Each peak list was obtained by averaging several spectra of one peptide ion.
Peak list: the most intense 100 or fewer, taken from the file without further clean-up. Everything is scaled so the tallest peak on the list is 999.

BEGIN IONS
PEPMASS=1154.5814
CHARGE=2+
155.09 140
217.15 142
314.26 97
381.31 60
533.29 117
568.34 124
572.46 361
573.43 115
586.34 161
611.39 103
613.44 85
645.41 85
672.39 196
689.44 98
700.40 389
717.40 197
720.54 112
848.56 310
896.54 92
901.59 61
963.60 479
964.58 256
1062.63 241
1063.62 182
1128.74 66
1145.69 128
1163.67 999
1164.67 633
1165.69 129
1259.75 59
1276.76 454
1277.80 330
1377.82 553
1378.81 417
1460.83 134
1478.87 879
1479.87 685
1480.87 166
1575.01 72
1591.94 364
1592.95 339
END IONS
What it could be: {"ANSESDLLTTITVDEFGTPGLK": "90%"}
Elemental formula: C100H162N24O38
Intensity explained: 83%
From protein: Outer plastidial membrane protein porin (POR1, P42057)
Residues: 71-92
Peak labels: y6 (572.46) | y6 isotope (573.43) | b6-H2O (586.34) | a7 or y13^2 (689.44) | b7-NH3 (700.40) | b7 (717.40) | y8 (848.56) | y17-H2O^2 (901.59) | y9 (963.60) | y9 isotope (964.58) | y10 (1062.63) | y10 isotope (1063.62) | b11-NH3 (1128.74) | y11 (1163.67) | y11 isotope (1164.67) | y12-NH3 (1259.75) | y12 (1276.76) | y12 isotope (1277.80) | y13 (1377.82) | y13 isotope (1378.81) | b14 (1460.83) | y14 (1478.87) | y14 isotope (1479.87) | y15-NH3 (1575.01) | y15 (1591.94) | y15 isotope (1592.95)

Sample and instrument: The sample material stems from Zea mays. Fragmentation mode: HCD. Fragment masses are of low resolution, good to about 0.5 m/z.